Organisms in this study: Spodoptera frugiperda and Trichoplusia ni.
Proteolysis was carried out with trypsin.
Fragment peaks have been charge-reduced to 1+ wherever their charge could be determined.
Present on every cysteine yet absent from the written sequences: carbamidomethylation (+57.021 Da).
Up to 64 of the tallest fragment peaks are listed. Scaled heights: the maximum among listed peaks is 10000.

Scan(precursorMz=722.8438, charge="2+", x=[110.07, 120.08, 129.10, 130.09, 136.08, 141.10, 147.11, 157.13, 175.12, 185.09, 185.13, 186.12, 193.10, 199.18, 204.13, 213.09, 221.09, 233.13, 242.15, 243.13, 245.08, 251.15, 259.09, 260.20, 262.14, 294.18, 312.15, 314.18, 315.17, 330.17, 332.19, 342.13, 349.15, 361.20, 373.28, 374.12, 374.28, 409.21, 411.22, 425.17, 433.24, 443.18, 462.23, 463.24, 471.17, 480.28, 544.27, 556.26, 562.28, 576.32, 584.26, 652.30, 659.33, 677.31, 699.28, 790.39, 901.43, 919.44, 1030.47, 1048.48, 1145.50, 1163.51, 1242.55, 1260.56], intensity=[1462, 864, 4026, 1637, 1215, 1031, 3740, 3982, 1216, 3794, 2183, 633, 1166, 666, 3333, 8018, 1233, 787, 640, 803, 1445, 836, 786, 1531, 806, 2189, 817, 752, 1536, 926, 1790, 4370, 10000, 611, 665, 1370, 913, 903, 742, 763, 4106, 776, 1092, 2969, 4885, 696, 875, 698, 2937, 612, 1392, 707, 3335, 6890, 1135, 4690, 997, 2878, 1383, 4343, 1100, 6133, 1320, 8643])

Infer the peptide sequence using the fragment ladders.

Given a precursor m/z of 722.8438 and a charge of 2+, the neutral mass equals 1443.673 Da.

From a start of water plus a proton (19.018), the y ions read from the C-terminal end:
y1 147.11: +128.09 = K
y2 204.13: +57.02 = G
y3 332.19: +128.06 = Q
y4 433.24: +101.05 = T
y5 562.28: +129.04 = E
y6 677.31: +115.03 = D
y7 790.39: +113.08 = L/I
y8 919.44: +129.05 = E
y9 1048.48: +129.04 = E
y10 1163.51: +115.03 = D
y11 1260.56: +97.05 = P
MH+ exceeds the last y ion by 184.12, corresponding to a gap that may be A + L/I (this step gives no order)

Partial sequence: [184.12 Da]PDEELDETQGK. Read L as L or I.

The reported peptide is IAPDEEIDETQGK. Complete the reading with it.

184.12: IA, 184.121 by calculation
Total: 1443.673 Da calculated, 1443.673 Da from the precursor.

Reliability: confident, 99%
Peak identities: 129.10 [y1-H2O], 130.09 [y1-NH3], 147.11 [y1], 157.13 [a2], 185.09 [int. PD-CO], 185.13 [b2], 186.12 [y2-H2O], 204.13 [y2], 213.09 [int. PD], 243.13 [int. EI], 245.08 [int. DE], 259.09 [int. EE], 314.18 [y3-H2O], 315.17 [y3-NH3], 332.19 [y3], 342.13 [int. PDE], 374.12 [int. DEE], 433.24 [y4], 471.17 [int. PDEE], 544.27 [y5-H2O], 562.28 [y5], 584.26 [int. PDEEI], 677.31 [y6], 699.28 [int. PDEEID], 790.39 [y7], 901.43 [y8-H2O], 919.44 [y8], 1030.47 [y9-H2O], 1048.48 [y9], 1145.50 [y10-H2O], 1163.51 [y10], 1242.55 [y11-H2O], 1260.56 [y11]